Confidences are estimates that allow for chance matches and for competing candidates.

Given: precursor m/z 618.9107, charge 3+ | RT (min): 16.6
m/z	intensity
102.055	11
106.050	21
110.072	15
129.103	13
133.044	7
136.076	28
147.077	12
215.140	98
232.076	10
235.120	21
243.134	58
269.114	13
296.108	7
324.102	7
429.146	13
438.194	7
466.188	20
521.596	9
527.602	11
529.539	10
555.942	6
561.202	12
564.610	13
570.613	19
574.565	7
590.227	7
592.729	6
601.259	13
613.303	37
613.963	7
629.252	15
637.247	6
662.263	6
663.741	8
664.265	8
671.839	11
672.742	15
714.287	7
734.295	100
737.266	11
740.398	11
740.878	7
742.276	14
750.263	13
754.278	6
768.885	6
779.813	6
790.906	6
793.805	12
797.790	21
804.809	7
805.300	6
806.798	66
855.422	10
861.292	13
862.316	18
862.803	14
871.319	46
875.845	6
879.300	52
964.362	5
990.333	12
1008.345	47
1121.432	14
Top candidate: LEEC[+57.0215]C[+57.0215]AKDDPHAC[+57.0215]YS [99%]
PTMs: carbamidomethylation on C4, carbamidomethylation on C5 and carbamidomethylation on C13
Monoisotopic mass: 1853.7019 Da
Mass error: +4.5 ppm
Share of listed intensity explained: 59%
Backbone bonds with an ion: 9 of 14
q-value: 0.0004
Protein: Albumin (ALB, P02769)
Neutral mass: 1853.710 Da
Order taken from the database: C5-D9, H11-A12
Identified fragments: 102.06 [E immonium]; 106.05 [y1]; 110.07 [H immonium]; 133.04 [C(cam) immonium]; 136.08 [Y immonium]; 215.14 [a2]; 232.08 [int. C[+57.0215]A]; 235.12 [int. PH]; 243.13 [b2]; 269.11 [y2]; 296.11 [int. C[+57.0215]Y-CO]; 324.10 [int. C[+57.0215]Y]; 429.15 [y3]; 466.19 [int. PHAC[+57.0215]]; 629.25 [int. PHAC[+57.0215]Y]; 637.25 [y5]; 662.26 [y11++]; 734.30 [y6]; 742.28 [y12++]; 793.81 [b13++]; 797.79 [y13-H2O++]; 806.80 [y13++]; 862.32 [y14-H2O++]; 862.80 [y14-NH3++]; 871.32 [y14++]; 1121.43 [b9]

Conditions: Source organism: Homo sapiens. Protease: none. Acquisition instrument: Orbitrap Exploris 480.